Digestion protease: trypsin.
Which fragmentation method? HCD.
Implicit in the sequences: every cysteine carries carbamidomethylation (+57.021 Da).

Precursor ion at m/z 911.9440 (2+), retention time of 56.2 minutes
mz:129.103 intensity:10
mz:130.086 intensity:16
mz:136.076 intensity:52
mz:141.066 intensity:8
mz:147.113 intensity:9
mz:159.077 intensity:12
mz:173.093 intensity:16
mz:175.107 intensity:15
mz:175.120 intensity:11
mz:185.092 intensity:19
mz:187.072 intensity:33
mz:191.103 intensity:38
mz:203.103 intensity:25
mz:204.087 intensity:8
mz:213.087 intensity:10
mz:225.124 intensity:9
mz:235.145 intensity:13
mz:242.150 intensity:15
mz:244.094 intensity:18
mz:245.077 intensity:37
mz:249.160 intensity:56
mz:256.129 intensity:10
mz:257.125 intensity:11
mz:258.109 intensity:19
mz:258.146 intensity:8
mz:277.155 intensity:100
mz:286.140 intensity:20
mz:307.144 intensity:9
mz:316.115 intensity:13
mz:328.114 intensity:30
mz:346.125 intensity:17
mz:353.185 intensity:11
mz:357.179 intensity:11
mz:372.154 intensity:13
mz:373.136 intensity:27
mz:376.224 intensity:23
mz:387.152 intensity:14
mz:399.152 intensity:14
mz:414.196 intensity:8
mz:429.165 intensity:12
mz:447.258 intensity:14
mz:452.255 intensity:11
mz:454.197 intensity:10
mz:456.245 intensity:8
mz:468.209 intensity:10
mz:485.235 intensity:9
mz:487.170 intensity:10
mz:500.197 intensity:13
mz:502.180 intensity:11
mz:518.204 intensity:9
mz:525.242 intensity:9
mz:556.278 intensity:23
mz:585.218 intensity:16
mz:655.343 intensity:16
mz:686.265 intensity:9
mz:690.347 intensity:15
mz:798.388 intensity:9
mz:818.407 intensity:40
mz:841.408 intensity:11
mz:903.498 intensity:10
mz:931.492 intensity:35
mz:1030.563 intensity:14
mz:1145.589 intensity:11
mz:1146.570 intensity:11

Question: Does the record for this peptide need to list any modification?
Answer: None to report.

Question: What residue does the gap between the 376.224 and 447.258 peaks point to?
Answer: The gap comes to 71.034. The residue that fits is alanine (A), residue mass 71.037.

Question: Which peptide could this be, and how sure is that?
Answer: LYVADQQLVDAADETTA (confidence 0.99)

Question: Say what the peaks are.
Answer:
b2	277.155
a2	249.160
Y immonium	136.076
b7	818.407
y2	191.103
b8	931.492
DET-H2O internal	328.114
DAAD internal	373.136
b3	376.224
VAD internal	286.140
DAA internal	258.109
DET internal	346.125
y2-H2O	173.093
b6	690.347
b4	447.258
AADE internal	387.152
b9	1030.563
DQQ internal	372.154
ADE internal	316.115
VDAA internal	357.179
b10	1145.589
a8	903.498
DQQL internal	485.235
VADQ internal	414.196
QLVD internal	456.245